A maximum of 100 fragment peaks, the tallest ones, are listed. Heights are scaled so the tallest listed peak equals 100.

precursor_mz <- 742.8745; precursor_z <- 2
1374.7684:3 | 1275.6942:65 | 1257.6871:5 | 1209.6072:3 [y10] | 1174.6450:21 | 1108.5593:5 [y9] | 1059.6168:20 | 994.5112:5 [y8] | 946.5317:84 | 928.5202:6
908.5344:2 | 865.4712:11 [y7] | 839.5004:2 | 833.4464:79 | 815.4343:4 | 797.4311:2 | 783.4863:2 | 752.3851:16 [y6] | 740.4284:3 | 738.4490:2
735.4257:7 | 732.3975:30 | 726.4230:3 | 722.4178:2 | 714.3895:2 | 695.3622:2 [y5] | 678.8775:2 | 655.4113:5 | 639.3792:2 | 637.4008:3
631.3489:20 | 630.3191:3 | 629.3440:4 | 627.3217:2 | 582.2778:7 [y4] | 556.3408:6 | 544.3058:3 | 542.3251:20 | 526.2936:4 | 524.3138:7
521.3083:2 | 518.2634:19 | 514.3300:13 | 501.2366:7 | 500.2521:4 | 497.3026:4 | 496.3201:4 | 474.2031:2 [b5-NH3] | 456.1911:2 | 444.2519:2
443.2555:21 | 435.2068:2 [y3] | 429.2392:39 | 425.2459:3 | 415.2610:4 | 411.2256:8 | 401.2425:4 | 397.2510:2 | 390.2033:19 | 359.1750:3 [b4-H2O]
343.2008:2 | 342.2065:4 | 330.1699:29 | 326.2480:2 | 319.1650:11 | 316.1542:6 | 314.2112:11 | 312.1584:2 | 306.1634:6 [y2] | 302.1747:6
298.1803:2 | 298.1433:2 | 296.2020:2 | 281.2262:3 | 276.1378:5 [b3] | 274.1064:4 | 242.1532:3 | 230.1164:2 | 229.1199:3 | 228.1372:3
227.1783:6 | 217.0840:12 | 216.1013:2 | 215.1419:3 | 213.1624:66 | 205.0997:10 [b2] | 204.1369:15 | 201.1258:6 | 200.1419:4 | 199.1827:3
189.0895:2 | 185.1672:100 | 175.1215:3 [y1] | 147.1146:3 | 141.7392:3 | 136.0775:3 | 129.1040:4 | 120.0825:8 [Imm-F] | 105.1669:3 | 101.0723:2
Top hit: FGATNELGIFEMR
Confidence: 0.90
Mods: none; Formula: C66H101N17O20S; Theoretical neutral mass: 1483.7129 Da; Precursor error: +14.5 ppm; Explained intensity: 9%; Bond coverage: 11 of 12

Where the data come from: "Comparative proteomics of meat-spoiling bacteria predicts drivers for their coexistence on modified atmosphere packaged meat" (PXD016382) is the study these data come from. Sample details: material: bacterial cells; medium: meat simulation medium; time: exponential growth phase. Digested with trypsin. Instrument = Q Exactive HF-X; fragmentation = HCD.